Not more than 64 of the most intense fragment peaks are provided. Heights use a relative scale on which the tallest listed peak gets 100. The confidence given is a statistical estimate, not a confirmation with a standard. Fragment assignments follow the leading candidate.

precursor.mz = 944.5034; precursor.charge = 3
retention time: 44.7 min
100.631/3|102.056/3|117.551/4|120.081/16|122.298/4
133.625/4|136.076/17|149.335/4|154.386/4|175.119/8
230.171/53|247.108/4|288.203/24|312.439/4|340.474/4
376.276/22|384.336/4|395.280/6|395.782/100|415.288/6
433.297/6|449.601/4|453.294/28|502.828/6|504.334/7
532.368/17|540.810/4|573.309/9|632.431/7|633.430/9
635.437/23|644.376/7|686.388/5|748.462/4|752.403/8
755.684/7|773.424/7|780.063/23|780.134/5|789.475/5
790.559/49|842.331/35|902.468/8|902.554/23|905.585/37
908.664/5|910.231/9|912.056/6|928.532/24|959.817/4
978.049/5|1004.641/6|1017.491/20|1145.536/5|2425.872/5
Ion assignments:
m/z 102.06: Imm-E
m/z 120.08: Imm-F
m/z 136.08: Imm-Y
m/z 230.17: cleaved tag
m/z 376.28: y1
m/z 395.78: y3^2+
m/z 415.29: int GK[+229.1629]
m/z 453.29: y4^2+
m/z 502.83: y5^2+
m/z 773.42: b4
m/z 790.56: y3
m/z 902.47: b5
m/z 905.59: y4
m/z 1004.64: y5
m/z 1017.49: b6
Candidates, best first:
1. [+229.1629]-DVTK[+100.0160]EDQGEYSFVVDGK[+229.1629]K[+229.1629]	low, 40%
Measured neutral mass: 2830.488 Da

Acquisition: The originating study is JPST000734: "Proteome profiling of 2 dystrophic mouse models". The sample material stems from Mus musculus. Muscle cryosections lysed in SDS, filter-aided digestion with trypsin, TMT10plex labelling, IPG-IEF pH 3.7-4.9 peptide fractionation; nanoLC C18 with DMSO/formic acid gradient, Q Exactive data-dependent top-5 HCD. Recorded for this sample: strain: C57BL/6 background; material: tibialis anterior muscle; health: mixed: healthy and Duchenne muscular dystrophy models; time: 80 weeks of age; multiplexed genotypes: wild type, mdx, mdx52 (3 mice each); fraction: IEF fraction 02. Protease used: trypsin. Spectra from Q Exactive, fragmentation method HCD.